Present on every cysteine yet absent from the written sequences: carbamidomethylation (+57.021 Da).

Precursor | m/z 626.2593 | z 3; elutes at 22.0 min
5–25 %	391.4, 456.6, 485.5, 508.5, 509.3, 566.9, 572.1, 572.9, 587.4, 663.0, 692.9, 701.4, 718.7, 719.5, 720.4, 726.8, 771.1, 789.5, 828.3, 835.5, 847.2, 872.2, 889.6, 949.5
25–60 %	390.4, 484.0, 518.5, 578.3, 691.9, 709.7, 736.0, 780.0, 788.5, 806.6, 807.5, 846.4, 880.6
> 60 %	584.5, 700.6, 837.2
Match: VSDSAYSNSCSNSQSQR (confidence 0.99)
Monoisotopic mass: 1875.7653 Da; Cleavages seen: 8 of 16; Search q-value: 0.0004; Source protein: Period circadian protein (per, P07663); Residues: 15-31; Measured neutral mass: 1875.756 Da; Stretches of unproven order: S2-A5, Y6-S7, N8-S9, N12-S13, S15-R17
Fragment annotation:
| m/z | ion |
|---|---|
| 390.4 | y3 |
| 518.5 | y4 |
| 719.5 | y6 |
| 806.6 | y7 |
| 484.0 | y8(2+) |
| 584.5 | y10(2+) |
| 709.7 | y12(2+) |
| 889.6 | y16(2+) |
| 456.6 | b9(2+) |
| 587.4 | y5-H2O |

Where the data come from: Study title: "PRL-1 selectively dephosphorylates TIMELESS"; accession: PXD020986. Biological source: Drosophila melanogaster. Proteolysis: trypsin. The instrument was LTQ Orbitrap Elite, and the fragmentation method was CID. Low-resolution MS/MS; allow 0.5 m/z on fragment masses.